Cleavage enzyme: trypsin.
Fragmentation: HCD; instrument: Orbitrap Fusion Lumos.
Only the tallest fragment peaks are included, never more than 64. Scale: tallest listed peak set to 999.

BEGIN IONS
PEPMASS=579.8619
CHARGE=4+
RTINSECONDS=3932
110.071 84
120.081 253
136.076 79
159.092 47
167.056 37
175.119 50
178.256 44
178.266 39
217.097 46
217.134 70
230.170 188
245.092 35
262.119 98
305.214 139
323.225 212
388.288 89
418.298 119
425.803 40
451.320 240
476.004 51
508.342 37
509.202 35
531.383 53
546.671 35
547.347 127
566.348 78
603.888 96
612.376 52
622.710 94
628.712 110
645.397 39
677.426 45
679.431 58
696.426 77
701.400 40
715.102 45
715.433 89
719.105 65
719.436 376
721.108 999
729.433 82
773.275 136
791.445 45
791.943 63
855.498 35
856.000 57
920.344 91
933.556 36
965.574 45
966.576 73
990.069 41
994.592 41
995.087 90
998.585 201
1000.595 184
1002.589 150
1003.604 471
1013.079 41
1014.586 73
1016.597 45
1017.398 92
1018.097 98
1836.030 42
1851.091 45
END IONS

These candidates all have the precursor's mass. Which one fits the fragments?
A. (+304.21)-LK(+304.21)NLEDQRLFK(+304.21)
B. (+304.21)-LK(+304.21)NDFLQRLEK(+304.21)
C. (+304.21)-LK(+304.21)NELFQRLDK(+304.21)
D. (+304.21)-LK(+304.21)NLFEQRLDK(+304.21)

(+304.21)-LK(+304.21)NELFQRLDK(+304.21), labeled C.

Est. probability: 99%
Marked peaks:
F immonium: 120.081
y1: 451.320
cleaved tag: 305.214
b4^2+: 547.347
b1: 418.298
b5^2+: 603.888
b10^3+: 622.710
y2: 566.348
y3: 679.431
y7^2+: 612.376
b6^2+: 677.426
b2^2+: 425.803
b10^2+: 933.556
b8^3+: 546.671